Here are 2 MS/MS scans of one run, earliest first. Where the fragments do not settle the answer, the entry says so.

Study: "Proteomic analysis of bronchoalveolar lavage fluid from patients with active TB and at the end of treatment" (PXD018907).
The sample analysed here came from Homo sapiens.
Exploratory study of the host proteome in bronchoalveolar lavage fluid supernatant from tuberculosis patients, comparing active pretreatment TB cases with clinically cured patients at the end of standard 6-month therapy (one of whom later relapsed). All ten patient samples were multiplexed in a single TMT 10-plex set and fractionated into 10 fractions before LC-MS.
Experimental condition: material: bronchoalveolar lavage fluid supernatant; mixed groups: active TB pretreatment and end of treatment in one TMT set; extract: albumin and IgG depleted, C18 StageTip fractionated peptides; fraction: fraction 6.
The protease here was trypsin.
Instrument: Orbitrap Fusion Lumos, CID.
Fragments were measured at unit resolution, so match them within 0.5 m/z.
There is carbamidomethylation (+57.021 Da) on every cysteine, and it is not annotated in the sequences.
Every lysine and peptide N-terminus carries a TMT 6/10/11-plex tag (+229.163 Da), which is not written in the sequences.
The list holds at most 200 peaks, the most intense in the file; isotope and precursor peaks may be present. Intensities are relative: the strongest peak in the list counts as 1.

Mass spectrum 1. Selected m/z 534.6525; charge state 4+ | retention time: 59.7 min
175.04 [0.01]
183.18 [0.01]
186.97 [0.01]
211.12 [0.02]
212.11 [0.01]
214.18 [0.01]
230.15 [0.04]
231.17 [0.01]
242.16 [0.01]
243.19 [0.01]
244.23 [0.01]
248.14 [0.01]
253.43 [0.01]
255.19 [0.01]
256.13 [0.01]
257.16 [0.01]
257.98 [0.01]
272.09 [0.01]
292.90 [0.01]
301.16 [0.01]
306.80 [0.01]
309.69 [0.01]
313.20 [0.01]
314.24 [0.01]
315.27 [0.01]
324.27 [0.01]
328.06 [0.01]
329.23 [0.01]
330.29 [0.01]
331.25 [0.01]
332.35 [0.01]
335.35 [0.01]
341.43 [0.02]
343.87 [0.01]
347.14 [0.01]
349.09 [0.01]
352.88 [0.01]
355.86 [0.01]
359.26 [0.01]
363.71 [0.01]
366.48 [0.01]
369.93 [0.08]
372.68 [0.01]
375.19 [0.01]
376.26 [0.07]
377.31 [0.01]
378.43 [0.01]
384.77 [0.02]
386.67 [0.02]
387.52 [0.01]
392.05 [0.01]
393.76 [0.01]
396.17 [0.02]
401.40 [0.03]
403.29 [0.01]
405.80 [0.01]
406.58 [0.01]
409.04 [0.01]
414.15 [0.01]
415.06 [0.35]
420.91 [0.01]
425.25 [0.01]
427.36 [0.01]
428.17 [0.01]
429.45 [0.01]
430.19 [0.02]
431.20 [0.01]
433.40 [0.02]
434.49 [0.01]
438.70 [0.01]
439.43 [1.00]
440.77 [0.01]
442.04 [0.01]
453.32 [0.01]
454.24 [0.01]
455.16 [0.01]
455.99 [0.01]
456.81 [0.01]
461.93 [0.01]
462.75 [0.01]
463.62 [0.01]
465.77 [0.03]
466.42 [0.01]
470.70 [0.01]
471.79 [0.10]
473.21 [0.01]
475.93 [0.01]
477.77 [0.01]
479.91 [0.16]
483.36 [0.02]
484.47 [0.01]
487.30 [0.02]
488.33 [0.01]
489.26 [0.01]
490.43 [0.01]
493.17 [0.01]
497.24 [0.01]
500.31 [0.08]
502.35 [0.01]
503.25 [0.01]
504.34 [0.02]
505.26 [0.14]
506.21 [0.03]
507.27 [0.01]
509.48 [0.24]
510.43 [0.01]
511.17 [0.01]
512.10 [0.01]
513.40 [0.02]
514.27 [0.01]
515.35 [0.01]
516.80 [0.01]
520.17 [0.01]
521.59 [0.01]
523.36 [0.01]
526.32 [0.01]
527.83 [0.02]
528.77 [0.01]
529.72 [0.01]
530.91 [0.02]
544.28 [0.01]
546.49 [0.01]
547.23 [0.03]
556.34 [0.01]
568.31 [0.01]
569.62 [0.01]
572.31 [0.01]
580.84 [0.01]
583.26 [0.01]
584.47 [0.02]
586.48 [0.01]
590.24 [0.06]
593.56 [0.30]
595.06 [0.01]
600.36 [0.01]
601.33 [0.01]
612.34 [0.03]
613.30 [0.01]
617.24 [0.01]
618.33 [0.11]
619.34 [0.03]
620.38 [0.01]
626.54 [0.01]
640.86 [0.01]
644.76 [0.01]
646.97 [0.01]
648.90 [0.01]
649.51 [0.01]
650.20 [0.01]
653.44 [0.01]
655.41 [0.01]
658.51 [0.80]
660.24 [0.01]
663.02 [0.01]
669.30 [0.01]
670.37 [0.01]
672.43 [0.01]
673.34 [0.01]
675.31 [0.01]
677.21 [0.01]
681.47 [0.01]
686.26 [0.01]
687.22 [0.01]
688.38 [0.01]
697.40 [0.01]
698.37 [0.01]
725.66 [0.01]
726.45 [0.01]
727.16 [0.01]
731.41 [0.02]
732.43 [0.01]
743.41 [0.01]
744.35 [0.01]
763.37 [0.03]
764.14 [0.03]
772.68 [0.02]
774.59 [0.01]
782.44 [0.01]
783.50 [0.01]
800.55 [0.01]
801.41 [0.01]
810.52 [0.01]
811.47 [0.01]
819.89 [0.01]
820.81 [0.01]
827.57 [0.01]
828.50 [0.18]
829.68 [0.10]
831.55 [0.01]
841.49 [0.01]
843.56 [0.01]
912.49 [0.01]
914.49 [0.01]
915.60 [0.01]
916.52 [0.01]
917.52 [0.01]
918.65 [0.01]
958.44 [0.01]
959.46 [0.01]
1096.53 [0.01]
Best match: unknown

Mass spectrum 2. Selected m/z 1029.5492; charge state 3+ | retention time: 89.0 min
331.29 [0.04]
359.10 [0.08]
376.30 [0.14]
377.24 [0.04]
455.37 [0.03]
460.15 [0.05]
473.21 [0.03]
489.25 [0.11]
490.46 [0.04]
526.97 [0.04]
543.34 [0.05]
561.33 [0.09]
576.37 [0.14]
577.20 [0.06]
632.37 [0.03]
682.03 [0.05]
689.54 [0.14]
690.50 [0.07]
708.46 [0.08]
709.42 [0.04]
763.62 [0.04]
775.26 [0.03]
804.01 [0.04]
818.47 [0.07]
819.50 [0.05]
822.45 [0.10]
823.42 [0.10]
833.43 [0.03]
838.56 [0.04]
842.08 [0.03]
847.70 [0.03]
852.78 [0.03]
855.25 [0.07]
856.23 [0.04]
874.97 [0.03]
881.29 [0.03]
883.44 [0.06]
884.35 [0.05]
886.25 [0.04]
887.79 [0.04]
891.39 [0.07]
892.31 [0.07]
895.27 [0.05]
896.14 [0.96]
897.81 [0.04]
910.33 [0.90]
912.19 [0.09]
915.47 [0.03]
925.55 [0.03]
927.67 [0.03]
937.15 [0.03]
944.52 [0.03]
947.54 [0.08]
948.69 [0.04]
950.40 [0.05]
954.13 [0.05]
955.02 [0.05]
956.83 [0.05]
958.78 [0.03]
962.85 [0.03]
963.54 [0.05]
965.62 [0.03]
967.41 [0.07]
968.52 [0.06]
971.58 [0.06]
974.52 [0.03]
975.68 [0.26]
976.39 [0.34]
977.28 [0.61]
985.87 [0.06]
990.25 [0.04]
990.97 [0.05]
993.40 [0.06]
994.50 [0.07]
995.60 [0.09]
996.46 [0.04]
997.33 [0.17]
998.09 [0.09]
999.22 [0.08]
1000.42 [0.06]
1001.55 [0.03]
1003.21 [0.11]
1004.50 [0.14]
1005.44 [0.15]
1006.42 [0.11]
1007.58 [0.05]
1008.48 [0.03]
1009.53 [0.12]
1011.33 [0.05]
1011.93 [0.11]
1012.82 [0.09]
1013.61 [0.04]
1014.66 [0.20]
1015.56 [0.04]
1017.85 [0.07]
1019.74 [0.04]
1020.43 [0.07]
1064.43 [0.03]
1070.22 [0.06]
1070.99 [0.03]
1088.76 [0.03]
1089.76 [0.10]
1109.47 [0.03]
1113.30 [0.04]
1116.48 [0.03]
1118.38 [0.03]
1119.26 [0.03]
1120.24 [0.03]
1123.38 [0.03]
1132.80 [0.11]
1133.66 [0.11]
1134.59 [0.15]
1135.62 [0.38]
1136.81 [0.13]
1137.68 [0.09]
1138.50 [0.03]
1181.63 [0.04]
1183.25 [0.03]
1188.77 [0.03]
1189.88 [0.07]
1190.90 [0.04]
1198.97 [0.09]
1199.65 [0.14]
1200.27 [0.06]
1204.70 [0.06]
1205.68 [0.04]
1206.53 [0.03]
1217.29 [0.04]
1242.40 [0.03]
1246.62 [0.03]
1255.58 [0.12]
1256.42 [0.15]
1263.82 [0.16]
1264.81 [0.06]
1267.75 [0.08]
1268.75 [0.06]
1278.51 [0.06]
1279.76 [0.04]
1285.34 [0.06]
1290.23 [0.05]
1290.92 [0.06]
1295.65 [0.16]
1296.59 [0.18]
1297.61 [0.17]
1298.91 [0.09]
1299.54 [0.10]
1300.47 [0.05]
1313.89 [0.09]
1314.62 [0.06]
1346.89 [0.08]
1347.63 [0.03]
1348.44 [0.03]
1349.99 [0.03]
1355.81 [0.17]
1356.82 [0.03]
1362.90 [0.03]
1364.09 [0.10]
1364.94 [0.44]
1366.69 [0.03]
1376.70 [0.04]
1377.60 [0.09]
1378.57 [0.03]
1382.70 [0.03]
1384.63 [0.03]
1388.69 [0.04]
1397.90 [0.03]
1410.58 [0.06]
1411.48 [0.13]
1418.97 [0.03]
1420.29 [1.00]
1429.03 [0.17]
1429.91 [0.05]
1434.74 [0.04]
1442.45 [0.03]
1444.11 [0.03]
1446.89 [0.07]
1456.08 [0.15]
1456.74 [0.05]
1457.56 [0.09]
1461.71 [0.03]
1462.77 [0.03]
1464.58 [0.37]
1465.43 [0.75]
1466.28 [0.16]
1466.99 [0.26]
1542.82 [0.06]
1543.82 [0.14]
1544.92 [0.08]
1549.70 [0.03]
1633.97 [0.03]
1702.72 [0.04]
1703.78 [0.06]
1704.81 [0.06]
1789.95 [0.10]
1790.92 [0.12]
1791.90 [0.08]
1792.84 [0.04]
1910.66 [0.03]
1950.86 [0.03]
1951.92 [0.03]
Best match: not identified